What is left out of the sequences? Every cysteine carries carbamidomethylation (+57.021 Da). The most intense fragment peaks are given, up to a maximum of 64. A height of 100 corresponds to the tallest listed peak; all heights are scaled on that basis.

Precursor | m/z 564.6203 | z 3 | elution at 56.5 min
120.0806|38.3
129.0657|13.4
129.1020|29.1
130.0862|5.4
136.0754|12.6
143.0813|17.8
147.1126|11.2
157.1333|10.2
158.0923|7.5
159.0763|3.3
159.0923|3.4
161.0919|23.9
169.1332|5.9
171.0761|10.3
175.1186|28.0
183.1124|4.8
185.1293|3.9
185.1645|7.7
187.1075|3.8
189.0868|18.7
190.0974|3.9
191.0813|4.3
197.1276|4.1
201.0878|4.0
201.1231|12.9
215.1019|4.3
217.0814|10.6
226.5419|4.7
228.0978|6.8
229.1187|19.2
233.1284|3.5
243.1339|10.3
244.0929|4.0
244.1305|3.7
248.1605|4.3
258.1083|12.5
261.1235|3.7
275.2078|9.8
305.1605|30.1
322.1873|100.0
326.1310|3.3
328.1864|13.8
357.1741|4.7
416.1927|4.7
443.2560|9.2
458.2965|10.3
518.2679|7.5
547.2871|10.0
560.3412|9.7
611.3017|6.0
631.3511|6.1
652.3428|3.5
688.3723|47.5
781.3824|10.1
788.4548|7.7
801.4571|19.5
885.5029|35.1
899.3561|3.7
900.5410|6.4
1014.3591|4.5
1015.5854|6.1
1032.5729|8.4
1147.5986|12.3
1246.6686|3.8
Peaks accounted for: 147.1126: y1 +K, 275.2078: y2 +K, 560.3412: y5 +GLD, 788.4548: y7 +VE, 885.5029: y8 +P, 443.2560: y8²⁺, 1032.5729: y9 +F, 1147.5986: y10 +D, 1246.6686: y11 +V, 189.0868: b2 +ST, 129.1020: y1-H2O, 130.0862: y1-NH3, 187.1075: y3-NH3²⁺, 171.0761: b2-H2O, 228.0978: b3-H2O, 161.0919: a2, 258.1083: internal GAE, 357.1741: internal GAEV, 611.3017: internal PVEGLD, 120.0806: F immonium
Leading candidate: STGAEVDFPVEGLDKK
Reliability: almost certain, 99%
Molecular formula: C74H118N18O27
Share of listed intensity explained: 35%
Bond coverage: 9 of 15
Neutral mass: 1690.839 Da
Probable co-eluting peptide: IDVIGITNQR (2+), giving 175.1186: y1, 229.1187: b2, 328.1864: b3, 518.2679: y4, 631.3511: y5, 688.3723: y6, 801.4571: y7

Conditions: The sample was obtained from Fervidobacterium pennivorans DSM 9078. Conditions of this sample: strain: DSM 9078; genome: CP003260. Enzyme used for proteolysis: trypsin. Data acquired on Orbitrap Exploris 480.